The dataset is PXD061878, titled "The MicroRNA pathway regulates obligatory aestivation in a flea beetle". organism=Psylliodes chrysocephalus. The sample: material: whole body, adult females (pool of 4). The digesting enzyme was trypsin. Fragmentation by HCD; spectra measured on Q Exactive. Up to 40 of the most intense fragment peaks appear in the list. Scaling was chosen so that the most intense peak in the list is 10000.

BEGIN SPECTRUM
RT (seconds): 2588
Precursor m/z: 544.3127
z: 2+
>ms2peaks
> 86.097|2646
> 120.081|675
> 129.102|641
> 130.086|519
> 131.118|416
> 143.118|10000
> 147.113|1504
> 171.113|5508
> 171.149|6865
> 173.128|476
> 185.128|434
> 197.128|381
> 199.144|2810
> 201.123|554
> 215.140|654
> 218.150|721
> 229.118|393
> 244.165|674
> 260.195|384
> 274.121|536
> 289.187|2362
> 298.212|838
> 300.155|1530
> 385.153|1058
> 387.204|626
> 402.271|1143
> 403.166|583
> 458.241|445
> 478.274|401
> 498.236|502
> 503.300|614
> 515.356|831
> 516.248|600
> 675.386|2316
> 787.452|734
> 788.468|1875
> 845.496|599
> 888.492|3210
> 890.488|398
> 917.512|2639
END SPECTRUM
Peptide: AVELC[+57.0215]LIAAK (99%)
Elemental formula: C48H86N12O14S | Theoretical neutral mass: 1086.6107 Da | Share of listed intensity explained: 67% | Bonds covered: 8 of 9 | Species: Psylliodes chrysocephalus
What each peak is:
143.118 → a2
171.113 → b2
86.097 → L/I immonium
917.512 → y8
289.187 → y3
675.386 → y6
788.468 → y7
300.155 → b3
147.113 → y1
402.271 → y4
385.153 → int(ELC[+57.0215]-18)
298.212 → int(LIA)
515.356 → y5
218.150 → y2
129.102 → y1-18
387.204 → int(LC[+57.0215]L)
516.248 → int(ELC[+57.0215]L)
403.166 → int(ELC[+57.0215])
201.123 → y2-17
274.121 → int(LC[+57.0215])
130.086 → y1-17
458.241 → int(C[+57.0215]LIA)
185.128 → int(IA)
229.118 → int(VE)